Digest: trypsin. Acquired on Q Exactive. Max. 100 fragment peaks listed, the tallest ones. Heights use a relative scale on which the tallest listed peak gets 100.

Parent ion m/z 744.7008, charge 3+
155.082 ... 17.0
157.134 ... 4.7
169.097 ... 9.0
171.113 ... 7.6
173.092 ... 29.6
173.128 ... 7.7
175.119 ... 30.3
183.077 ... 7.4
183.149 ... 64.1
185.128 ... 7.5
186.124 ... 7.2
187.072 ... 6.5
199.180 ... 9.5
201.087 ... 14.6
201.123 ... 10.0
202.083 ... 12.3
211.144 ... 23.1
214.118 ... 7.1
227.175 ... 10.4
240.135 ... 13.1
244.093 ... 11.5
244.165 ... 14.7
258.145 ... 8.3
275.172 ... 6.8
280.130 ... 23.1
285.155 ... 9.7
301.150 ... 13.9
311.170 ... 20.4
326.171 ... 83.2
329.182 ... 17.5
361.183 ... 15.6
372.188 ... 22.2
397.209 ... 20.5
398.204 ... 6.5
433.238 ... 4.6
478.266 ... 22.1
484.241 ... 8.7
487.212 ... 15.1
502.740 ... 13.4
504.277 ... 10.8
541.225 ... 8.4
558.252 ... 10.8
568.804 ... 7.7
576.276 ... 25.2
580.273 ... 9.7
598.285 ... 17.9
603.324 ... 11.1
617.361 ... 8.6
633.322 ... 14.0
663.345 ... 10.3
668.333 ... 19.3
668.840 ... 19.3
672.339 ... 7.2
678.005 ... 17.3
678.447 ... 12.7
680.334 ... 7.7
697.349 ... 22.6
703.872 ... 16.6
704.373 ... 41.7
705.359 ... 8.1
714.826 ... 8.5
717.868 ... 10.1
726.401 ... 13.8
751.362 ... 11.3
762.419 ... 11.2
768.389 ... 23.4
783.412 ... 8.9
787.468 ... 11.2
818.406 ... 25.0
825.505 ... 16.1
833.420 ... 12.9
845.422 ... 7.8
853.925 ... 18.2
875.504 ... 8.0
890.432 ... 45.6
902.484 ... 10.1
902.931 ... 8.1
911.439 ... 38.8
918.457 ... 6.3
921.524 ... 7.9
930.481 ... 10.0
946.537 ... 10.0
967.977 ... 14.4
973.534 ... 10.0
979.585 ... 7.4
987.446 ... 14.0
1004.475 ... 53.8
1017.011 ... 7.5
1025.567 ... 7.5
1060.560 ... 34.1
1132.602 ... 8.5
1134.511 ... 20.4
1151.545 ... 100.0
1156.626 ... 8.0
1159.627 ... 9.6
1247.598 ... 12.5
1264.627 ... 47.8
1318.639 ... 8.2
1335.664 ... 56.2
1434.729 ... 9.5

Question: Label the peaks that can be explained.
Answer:
157.134  internal AI-CO
169.097  internal AP
171.113  internal VA
173.092  a2
175.119  y1
183.077  b2-H2O
183.149  internal PL-CO
185.128  internal AI
186.124  internal NV-CO
187.072  internal DA
201.087  b2
202.083  internal SN
211.144  internal PL
214.118  internal NV
280.130  b3-H2O
285.155  internal NVA
301.150  internal SNV
326.171  internal PLD
361.183  y3
372.188  internal ASNV
397.209  internal APLD
484.241  internal PLDAS
502.740  y9++
576.276  y10++
598.285  internal PLDASN
603.324  y5
668.333  y12++
668.840  y12++ M+1
678.005  y19+++
704.373  y6
717.868  y13++
818.406  y15++
853.925  y16++
890.432  y8
902.931  y17-NH3++
911.439  y17++
967.977  y18++
987.446  y9-NH3
1004.475  y9
1134.511  y10-NH3
1151.545  y10
1247.598  y11-NH3
1264.627  y11
1318.639  y12-NH3
1335.664  y12
1434.729  y13

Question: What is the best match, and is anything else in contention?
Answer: EAPLDASNVAIFNGETNKADR
Match confidence: almost certain
Also possible: none